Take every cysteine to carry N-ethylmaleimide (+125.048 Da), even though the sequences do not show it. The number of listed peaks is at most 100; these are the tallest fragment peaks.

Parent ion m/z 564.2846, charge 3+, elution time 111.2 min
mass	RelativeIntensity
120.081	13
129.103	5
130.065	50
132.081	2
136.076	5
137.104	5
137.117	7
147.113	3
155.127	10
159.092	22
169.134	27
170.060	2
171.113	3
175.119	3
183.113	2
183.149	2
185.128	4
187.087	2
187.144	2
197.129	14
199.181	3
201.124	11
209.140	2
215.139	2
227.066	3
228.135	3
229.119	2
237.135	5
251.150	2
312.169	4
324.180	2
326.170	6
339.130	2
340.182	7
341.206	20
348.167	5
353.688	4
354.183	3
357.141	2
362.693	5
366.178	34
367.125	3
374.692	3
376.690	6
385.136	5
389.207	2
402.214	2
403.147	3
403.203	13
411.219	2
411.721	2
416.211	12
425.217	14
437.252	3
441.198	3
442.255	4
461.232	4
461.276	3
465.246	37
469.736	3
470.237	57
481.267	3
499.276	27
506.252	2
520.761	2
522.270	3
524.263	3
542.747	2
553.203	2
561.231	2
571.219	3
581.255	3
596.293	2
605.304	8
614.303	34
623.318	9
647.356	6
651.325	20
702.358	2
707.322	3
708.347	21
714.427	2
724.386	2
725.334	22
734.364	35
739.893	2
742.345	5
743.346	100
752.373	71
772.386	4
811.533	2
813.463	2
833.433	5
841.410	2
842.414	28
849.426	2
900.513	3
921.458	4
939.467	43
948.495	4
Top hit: DIHVWTPVEDGTWK(+8.01)
Certainty: 99%
Calculated monoisotopic mass: 1689.8242 Da
Matched intensity: 73%
Source protein: Glutamate-rich WD repeat-containing protein 1 (l(2)09851, Q8SYL1)
Species: Drosophila melanogaster
Observed mass: 1689.832 Da
Identified fragments:
| m/z | ion |
|---|---|
| 137.117 | y1-H2O |
| 155.127 | y1 |
| 159.092 | imm. W |
| 169.134 | internal-PV-CO |
| 197.129 | internal-PV |
| 201.124 | a2 |
| 209.140 | internal-HV-CO |
| 229.119 | b2 |
| 237.135 | internal-HV |
| 251.150 | internal-IH |
| 324.180 | y2-NH3 |
| 326.170 | b5++ |
| 341.206 | y2 |
| 348.167 | b3-H2O |
| 366.178 | b3 |
| 376.690 | b6++ |
| 403.147 | internal-EDGT |
| 416.211 | b7-H2O++ |
| 425.217 | b7++ |
| 437.252 | a4 |
| 441.198 | internal-PVED |
| 442.255 | y3 |
| 461.232 | y8-H2O++ |
| 465.246 | b4 |
| 470.237 | y8++ |
| 481.267 | y4-H2O |
| 499.276 | y4 |
| 520.761 | y9++ |
| 524.263 | internal-HVWT |
| 596.293 | y5-H2O |
| 614.303 | y5 |
| 651.325 | b5 |
| 725.334 | y6-H2O |
| 734.364 | b6-H2O |
| 743.346 | y6 |
| 752.373 | b6 |
| 842.414 | y7 |
| 849.426 | b7 |
| 921.458 | y8-H2O |
| 939.467 | y8 |
| 948.495 | b8 |

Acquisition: Organism(s): Drosophila melanogaster. Experimental condition: strain: S2R+; material: cells; silac mix: Hakai knockdown (heavy) vs lacZ control knockdown (light), forward. The digest was prepared with trypsin. Acquisition: HCD on Q Exactive Plus.